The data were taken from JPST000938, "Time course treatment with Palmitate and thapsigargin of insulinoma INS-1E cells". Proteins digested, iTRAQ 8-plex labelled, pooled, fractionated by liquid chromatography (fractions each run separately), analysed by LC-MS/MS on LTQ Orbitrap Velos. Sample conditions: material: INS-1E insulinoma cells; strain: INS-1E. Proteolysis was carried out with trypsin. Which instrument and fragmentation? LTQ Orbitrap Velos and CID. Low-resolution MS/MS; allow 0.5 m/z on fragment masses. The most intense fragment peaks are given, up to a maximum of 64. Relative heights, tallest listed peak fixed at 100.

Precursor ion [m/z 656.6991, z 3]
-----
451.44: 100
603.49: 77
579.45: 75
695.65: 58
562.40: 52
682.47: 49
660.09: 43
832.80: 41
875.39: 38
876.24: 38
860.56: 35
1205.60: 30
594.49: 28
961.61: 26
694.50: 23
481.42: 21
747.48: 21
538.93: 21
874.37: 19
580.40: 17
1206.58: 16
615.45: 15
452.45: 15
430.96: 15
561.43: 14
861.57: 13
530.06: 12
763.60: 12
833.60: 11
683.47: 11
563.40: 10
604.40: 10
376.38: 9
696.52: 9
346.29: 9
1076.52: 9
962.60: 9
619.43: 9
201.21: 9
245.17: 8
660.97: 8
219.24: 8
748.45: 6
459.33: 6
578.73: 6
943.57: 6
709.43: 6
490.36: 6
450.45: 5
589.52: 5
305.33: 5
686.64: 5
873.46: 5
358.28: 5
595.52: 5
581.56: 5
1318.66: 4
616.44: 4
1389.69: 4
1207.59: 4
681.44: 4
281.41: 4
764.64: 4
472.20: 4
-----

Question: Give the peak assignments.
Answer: 376.38 b_1, 430.96 b_5^2+, 451.44 y_1, 452.45 y_1 iso1, 481.42 b_6^2+, 490.36 b_2, 530.06 b_7-H2O^2+, 538.93 b_7^2+, 561.43 y_2-H2O, 562.40 y_2-NH3, 563.40 y_2-NH3 iso1, 579.45 y_2, 580.40 y_2 iso1, 594.49 b_8-H2O^2+, 603.49 b_8^2+, 619.43 b_3, 660.09 b_9^2+, 686.64 b_10-H2O^2+, 695.65 b_10^2+, 747.48 b_4, 748.45 b_4 iso1, 763.60 y_4, 764.64 y_4 iso1, 860.56 b_5, 861.57 b_5 iso1, 943.57 b_6-H2O, 961.61 b_6, 962.60 b_6 iso1, 1076.52 b_7, 1205.60 b_8, 1206.58 b_8 iso1, 1318.66 b_9, 1389.69 b_10

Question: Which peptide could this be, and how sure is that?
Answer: [iTRAQ8plex]-ANEQLTDELAQK[iTRAQ8plex]
Posterior probability: 99%